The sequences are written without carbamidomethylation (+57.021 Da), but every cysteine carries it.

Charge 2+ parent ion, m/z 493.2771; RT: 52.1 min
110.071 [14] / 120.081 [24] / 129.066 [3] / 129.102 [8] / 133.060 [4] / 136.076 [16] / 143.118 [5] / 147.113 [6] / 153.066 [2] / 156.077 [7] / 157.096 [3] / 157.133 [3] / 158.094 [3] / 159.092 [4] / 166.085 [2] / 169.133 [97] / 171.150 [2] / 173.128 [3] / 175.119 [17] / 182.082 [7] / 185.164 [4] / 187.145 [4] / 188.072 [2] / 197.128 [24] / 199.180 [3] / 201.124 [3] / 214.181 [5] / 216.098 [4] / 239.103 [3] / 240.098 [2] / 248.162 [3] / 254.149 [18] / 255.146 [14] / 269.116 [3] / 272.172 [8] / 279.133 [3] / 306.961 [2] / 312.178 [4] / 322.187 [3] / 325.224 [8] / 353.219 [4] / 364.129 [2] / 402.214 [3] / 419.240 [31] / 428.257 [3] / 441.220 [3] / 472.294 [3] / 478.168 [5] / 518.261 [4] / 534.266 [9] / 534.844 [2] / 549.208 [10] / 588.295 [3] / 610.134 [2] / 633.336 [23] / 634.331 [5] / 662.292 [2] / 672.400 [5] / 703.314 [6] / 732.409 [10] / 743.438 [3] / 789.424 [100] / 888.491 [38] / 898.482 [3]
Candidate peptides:
  PVGVVDFPR (99%)
Molecular formula: C46H72N12O12
Precursor mass error: +0.4 ppm
Share of listed intensity explained: 70%
Cleavages seen: 8 of 8
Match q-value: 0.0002
Protein match: N-acyl-aromatic-L-amino acid amidohydrolase (carboxylate-forming) (ACY3, Q96HD9)
Position in protein: 225-233
Organism: Homo sapiens
Precursor neutral mass: 984.540 Da
Order not shown by the fragments: none
Peak identities:
110.071 [14] ? / 120.081 [24] imm(F) / 129.066 [3] ? / 129.102 [8] internal VG-28 / 133.060 [4] ? / 136.076 [16] ? / 143.118 [5] ? / 147.113 [6] ? / 153.066 [2] ? / 156.077 [7] ? / 157.096 [3] internal VG / 157.133 [3] ? / 158.094 [3] y1-17 / 159.092 [4] ? / 166.085 [2] ? / 169.133 [97] a2 / 171.150 [2] ? / 173.128 [3] ? / 175.119 [17] y1 / 182.082 [7] ? / 185.164 [4] ? / 187.145 [4] ? / 188.072 [2] ? / 197.128 [24] b2 / 199.180 [3] ? / 201.124 [3] ? / 214.181 [5] ? / 216.098 [4] ? / 239.103 [3] ? / 240.098 [2] ? / 248.162 [3] ? / 254.149 [18] b3 / 255.146 [14] y2-17 / 269.116 [3] ? / 272.172 [8] y2 / 279.133 [3] ? / 306.961 [2] ? / 312.178 [4] ? / 322.187 [3] ? / 325.224 [8] a4 / 353.219 [4] b4 / 364.129 [2] ? / 402.214 [3] y3-17 / 419.240 [31] y3 / 428.257 [3] ? / 441.220 [3] ? / 472.294 [3] ? / 478.168 [5] ? / 518.261 [4] ? / 534.266 [9] y4 / 534.844 [2] ? / 549.208 [10] ? / 588.295 [3] ? / 610.134 [2] ? / 633.336 [23] y5 / 634.331 [5] ? / 662.292 [2] ? / 672.400 [5] ? / 703.314 [6] ? / 732.409 [10] y6 / 743.438 [3] ? / 789.424 [100] y7 / 888.491 [38] y8 / 898.482 [3] ?

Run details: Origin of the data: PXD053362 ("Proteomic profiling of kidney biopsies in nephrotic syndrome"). Species of origin: Homo sapiens. Kidney biopsies from children and adults with idiopathic nephrotic syndrome, classified as minimal change disease or focal segmental glomerulosclerosis across three age groups, were laser-microdissected into glomeruli and tubulointerstitium and analysed by label-free proteomics. The aim was to find proteomic patterns related to histological pattern and age. Sample details: material: laser-microdissected kidney biopsy tissue (FFPE); clinical group: idiopathic nephrotic syndrome. Enzymatic digestion was performed using trypsin. Fragmentation: HCD; instrument: Orbitrap Exploris 480.